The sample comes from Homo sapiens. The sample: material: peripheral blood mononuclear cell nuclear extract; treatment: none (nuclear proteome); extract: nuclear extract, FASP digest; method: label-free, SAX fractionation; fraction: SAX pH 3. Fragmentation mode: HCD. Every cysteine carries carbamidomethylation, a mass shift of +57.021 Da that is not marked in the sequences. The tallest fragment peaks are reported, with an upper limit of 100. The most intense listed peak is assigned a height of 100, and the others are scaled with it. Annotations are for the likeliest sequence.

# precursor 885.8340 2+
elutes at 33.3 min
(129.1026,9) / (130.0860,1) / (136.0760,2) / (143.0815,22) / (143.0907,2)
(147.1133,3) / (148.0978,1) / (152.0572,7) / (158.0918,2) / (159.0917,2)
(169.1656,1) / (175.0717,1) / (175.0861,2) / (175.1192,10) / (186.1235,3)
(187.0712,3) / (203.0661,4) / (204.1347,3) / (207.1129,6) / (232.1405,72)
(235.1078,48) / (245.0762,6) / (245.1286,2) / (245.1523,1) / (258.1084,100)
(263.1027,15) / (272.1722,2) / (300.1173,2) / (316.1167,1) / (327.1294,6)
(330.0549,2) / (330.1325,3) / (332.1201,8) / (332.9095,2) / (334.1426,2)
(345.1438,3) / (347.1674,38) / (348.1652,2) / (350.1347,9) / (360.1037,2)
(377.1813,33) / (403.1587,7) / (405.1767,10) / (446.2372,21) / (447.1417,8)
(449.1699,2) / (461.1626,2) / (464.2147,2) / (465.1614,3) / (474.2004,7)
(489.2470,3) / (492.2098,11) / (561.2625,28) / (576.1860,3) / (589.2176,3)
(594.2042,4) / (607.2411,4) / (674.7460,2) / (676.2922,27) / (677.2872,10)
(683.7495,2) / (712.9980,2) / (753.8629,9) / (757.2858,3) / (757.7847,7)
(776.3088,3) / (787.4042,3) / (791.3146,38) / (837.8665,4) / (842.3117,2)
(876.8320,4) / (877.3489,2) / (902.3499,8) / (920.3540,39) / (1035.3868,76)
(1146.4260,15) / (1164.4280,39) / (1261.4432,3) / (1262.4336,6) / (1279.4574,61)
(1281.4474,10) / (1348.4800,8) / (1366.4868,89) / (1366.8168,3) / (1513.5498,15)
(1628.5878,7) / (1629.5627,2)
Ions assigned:
| m/z | ion |
|---|---|
| 143.0815 | b2 |
| 158.0918 | y1-NH3 |
| 175.0717 | int(SD-CO) |
| 175.1192 | y1 |
| 187.0712 | int(AD) |
| 203.0661 | int(SD) |
| 207.1129 | int(FS-CO) |
| 232.1405 | y2 |
| 235.1078 | int(FS) |
| 245.0762 | int(DE) |
| 258.1084 | b3 |
| 263.1027 | int(DF) |
| 330.1325 | int(DDV) |
| 334.1426 | int(ADF) |
| 347.1674 | y3 |
| 350.1347 | int(DFS) |
| 360.1037 | int(DED) |
| 377.1813 | a4 |
| 405.1767 | b4 |
| 446.2372 | y4 |
| 464.2147 | a5 |
| 465.1614 | int(DFSD) |
| 474.2004 | b5-H2O |
| 492.2098 | b5 |
| 561.2625 | y5 |
| 607.2411 | b6 |
| 674.7460 | y12-H2O++ |
| 676.2922 | y6 |
| 683.7495 | y12++ |
| 757.2858 | y13++ |
| 791.3146 | y7 |
| 876.8320 | precursor-H2O++ |
| 902.3499 | y8-H2O |
| 920.3540 | y8 |
| 1035.3868 | y9 |
| 1146.4260 | y10-H2O |
| 1164.4280 | y10 |
| 1261.4432 | y11-H2O |
| 1262.4336 | y11-NH3 |
| 1279.4574 | y11 |
| 1348.4800 | y12-H2O |
| 1366.4868 | y12 |
| 1513.5498 | y13 |
| 1628.5878 | y14 |
Likeliest peptide: AADFSDEDEDDDVDGR
Match confidence: firm, 99%
Mods: none
Explained intensity: 85%
Bonds covered: 14 of 15
Source protein: Striatin (STRN, O43815)
Residues: 241-256
Taxon: Homo sapiens
Observed mass: 1769.653 Da
Order not shown by the fragments: none